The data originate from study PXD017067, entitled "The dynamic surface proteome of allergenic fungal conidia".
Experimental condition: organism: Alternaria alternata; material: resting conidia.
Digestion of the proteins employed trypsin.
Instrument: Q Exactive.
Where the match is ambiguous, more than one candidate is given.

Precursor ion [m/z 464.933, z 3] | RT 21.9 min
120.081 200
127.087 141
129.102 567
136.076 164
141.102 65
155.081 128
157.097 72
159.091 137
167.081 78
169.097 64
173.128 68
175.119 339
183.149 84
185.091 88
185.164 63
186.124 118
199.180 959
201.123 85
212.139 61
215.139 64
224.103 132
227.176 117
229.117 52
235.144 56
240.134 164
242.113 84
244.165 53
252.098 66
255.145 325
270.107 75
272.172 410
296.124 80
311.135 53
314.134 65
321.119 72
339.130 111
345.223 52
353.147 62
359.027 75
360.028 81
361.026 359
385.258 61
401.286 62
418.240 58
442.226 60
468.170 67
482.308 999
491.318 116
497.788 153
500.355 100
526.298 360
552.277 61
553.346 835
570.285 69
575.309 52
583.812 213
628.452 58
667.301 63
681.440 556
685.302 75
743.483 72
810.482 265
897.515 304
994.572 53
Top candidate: LIDGPSEKAPIPR
Estimated confidence: 0.99
Could also be: none
Bond coverage: 11 of 12 | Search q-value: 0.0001 | Observed mass: 1391.777 Da | Termini: one end was not made by the enzyme
Peak identities: 175.119 is y1, 272.172 is y2, 385.258 is y3, 482.308 is y4, 553.346 is y5, 681.440 is y6, 810.482 is y7, 897.515 is y8, 994.572 is y9, 497.788 is y9^2, 526.298 is y10^2, 583.812 is y11^2, 227.176 is b2, 255.145 is y2-NH3, 199.180 is a2, 127.087 is internal GP-CO, 141.102 is internal AP-CO, 155.081 is internal GP, 157.097 is internal PS-CO, 167.081 is internal PS-H2O, 169.097 is internal AP, 185.091 is internal PS, 201.123 is internal ID-CO, 224.103 is internal GPS-H2O, 229.117 is internal ID, 242.113 is internal GPS, 270.107 is internal DGP, 296.124 is internal PSE-H2O, 314.134 is internal PSE